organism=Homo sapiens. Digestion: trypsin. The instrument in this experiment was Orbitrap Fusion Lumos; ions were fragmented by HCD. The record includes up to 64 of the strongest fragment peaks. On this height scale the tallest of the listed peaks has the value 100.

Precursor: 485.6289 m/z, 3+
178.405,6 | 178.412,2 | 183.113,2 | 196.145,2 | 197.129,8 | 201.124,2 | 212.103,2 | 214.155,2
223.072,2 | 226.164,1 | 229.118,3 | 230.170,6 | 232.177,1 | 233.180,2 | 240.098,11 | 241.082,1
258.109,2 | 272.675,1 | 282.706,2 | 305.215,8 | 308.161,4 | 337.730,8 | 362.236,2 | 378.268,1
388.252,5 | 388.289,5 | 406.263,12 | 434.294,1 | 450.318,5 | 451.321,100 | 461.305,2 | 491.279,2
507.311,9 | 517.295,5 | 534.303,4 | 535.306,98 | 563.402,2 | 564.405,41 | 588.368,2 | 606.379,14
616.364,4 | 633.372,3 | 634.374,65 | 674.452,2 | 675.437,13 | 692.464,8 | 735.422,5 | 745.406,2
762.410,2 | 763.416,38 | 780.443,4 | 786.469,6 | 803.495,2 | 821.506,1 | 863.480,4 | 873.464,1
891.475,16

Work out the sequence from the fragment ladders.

With a charge of 3+, the precursor at m/z 485.6289 amounts to 1453.865 Da as a neutral molecule.

y series from the C-terminal end, starting value H2O + H+ (19.018):
y1 451.321: +432.303 = K(+304.21)
y2 564.405: +113.084 = L/I
y3 692.464: +128.059 = Q
y4 821.506: +129.042 = E
Remainder from the last y ion to MH+: 633.37 = unidentified residues

Start at 1.007 (a proton) and follow the b series from the N-terminus:
b1 406.263: +405.256 = T with the terminal +304.21
b2 535.306: +129.043 = E
b3 634.374: +99.068 = V
b4 763.416: +129.042 = E
b5 891.475: +128.059 = Q
Gap between the last b ion and the whole peptide (MH+, less water): 545.39 = a gap that could be K(+304.21) + L/I

Match: [+304.2071]-TEVEQLK[+304.2071], calculated mass 1453.864 Da. The mass differences alone cannot distinguish L from I.

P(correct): 0.99
Fragment ions: internal EV-CO (201.124), y1^2 (226.164), internal EV (229.118), internal EQ-H2O (240.098), internal EQ (258.109), y2^2 (282.706), whole tag (305.215), a1 (378.268), b1 (406.263), y1-NH3 (434.294), y1 (451.321), a2 (507.311), b2-H2O (517.295), b2 (535.306), y2 (564.405), a3 (606.379), b3-H2O (616.364), b3 (634.374), y3-H2O (674.452), y3-NH3 (675.437), y3 (692.464), a4 (735.422), b4-H2O (745.406), b4 (763.416), y4-H2O (803.495), y4 (821.506), a5 (863.480), b5-H2O (873.464), b5 (891.475)